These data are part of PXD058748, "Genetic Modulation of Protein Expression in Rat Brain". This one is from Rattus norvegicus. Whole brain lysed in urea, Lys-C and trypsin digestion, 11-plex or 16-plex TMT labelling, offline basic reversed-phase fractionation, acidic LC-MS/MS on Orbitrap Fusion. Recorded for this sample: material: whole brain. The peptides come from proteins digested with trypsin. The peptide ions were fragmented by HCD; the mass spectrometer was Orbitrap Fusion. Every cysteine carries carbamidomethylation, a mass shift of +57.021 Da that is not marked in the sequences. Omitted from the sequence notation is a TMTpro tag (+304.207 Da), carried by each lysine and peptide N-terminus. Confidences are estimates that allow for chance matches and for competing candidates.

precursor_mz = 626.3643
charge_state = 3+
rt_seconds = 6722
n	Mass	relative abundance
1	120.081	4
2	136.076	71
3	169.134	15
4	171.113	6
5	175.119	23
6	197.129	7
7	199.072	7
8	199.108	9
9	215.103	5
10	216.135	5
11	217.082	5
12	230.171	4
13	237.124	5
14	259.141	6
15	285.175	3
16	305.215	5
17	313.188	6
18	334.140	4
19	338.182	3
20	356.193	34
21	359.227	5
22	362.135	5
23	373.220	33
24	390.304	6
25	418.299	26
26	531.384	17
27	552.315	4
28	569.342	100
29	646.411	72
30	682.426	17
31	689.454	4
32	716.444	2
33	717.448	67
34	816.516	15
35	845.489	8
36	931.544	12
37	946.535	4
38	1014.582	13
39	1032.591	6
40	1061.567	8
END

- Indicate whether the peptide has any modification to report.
  No modifications to list.

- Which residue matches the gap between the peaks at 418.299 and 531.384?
  That is a gap of 113.085, so it matches leucine or isoleucine (L/I) (residue mass 113.084).

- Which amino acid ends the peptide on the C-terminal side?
  It is arginine (R).

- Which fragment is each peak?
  [(175.12, "y1 +R"), (373.22, "y3 +PT"), (569.34, "y5 +PV"), (285.18, "y5++"), (682.43, "y6 +I"), (845.49, "y7 +Y"), (946.54, "y8 +T"), (1061.57, "y9 +D"), (418.30, "b1 +L"), (531.38, "b2 +L"), (646.41, "b3 +D"), (717.45, "b4 +A"), (816.52, "b5 +V"), (931.54, "b6 +D"), (1032.59, "b7 +T"), (259.14, "y2-NH3"), (356.19, "y3-NH3"), (552.32, "y5-NH3"), (1014.58, "b7-H2O"), (390.30, "a1"), (689.45, "a4"), (169.13, "internal-PV-CO"), (171.11, "internal-AV"), (197.13, "internal-PV"), (199.07, "internal-DT-H2O"), (199.11, "internal-PT"), (215.10, "internal-VD"), (217.08, "internal-DT"), (136.08, "Imm-Y"), (305.22, "cleaved tag")]

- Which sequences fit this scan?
  LLDAVDTYIPVPTR, probability 99%

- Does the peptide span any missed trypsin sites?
  No, none.

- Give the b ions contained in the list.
  b1, b2, b3, b4, b5, b6 and b7.